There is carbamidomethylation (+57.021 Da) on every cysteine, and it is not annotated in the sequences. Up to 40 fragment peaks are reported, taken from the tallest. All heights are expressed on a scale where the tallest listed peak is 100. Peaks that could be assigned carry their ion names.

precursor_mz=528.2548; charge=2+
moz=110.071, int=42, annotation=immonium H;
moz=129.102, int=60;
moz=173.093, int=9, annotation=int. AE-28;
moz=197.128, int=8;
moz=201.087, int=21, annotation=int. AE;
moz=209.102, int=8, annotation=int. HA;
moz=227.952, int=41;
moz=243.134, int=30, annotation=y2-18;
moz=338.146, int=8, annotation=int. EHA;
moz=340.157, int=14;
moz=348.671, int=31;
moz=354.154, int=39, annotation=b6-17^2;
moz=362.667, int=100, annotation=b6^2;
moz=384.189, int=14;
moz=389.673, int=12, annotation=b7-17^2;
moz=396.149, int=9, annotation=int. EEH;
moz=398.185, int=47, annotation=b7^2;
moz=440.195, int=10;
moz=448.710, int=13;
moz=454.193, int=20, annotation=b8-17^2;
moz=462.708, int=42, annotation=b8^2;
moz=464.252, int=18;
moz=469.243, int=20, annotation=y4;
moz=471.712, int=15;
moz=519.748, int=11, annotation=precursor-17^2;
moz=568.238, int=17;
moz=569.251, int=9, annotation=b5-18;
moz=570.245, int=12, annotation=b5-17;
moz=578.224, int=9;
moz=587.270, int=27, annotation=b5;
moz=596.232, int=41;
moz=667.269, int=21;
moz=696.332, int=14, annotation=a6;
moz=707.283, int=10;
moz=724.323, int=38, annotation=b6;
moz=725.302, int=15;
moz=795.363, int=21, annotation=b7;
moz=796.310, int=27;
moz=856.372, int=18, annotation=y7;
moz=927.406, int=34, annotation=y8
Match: KAEEEHAEL
Reliability: near certain, 99%
Modified residues: none
Precursor error: +1.8 ppm
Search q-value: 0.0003
Observed mass: 1054.495 Da
Stretches of unproven order: none

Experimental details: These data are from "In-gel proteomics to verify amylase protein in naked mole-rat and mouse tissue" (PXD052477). Species in the dataset: Mus musculus and Heterocephalus glaber. Conditions of this sample: extract: in-gel tryptic digest. Digestion was done with trypsin. These are HCD spectra acquired on Orbitrap Exploris 480.